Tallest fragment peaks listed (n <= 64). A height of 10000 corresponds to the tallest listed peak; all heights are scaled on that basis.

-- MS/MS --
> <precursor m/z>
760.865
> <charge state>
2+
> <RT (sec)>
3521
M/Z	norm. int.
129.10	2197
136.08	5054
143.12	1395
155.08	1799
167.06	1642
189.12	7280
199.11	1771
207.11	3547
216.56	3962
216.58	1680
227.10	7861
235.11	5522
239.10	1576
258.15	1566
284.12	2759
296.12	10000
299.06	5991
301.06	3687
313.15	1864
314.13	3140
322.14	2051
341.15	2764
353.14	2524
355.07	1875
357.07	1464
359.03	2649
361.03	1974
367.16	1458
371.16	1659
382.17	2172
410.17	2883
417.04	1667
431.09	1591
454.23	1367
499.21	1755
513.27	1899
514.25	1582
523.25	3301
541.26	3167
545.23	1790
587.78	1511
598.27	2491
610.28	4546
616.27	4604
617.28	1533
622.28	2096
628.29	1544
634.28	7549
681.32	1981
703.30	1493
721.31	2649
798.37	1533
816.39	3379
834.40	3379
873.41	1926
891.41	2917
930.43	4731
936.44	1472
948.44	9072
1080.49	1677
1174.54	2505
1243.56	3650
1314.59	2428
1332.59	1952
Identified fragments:
| m/z | ion |
|---|---|
| 189.12 | y(2) +VA |
| 235.11 | b(2) +YA |
| 322.14 | b(3) +S |
| 634.28 | b(7) |
| 721.31 | b(8) +S |
| 834.40 | b(9) +L |
| 891.41 | b(10) +G |
| 948.44 | b(11) +G |
| 1174.54 | b(13) +PE |
| 1332.59 | b(15) +SA |
| 545.23 | b(6)-18 |
| 616.27 | b(7)-18 |
| 703.30 | b(8)-18 |
| 816.39 | b(9)-18 |
| 873.41 | b(10)-18 |
| 930.43 | b(11)-18 |
| 1243.56 | b(14)-18 |
| 1314.59 | b(15)-18 |
| 207.11 | a(2) |
| 155.08 | internal-GP |
| 199.11 | internal-PE-28 |
| 227.10 | internal-PE |
| 258.15 | internal-SLG |
| 284.12 | internal-GPE |
| 296.12 | internal-PES-18 |
| 313.15 | internal-ASGP |
| 314.13 | internal-PES |
| 341.15 | internal-GGPE |
| 371.16 | internal-GPES |
| 513.27 | internal-PSASLG |
| 136.08 | imm(Y) |
Rank 1: YASGPSASLGGPESAVA [almost certain]
Modifications: none
Formula: C65H101N17O25
Calculated monoisotopic mass: 1519.7155 Da
Bond coverage: 9 of 16
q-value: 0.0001
From protein: Plectin (Plec, Q9QXS1)
Location: 4675-4691
Neutral mass: 1519.715 Da

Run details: The biological material was derived from Mus musculus. The sample: strain: NRAS-mutated mouse melanoma cells; material: cultured melanoma cells; medium: HAM F-12 with 10% fetal bovine serum; extract: anti-ARAF immunoprecipitation, on-bead tryptic digest. The proteins had been digested by trypsin. The fragmentation method was HCD, and the measurements were made on Q Exactive HF-X.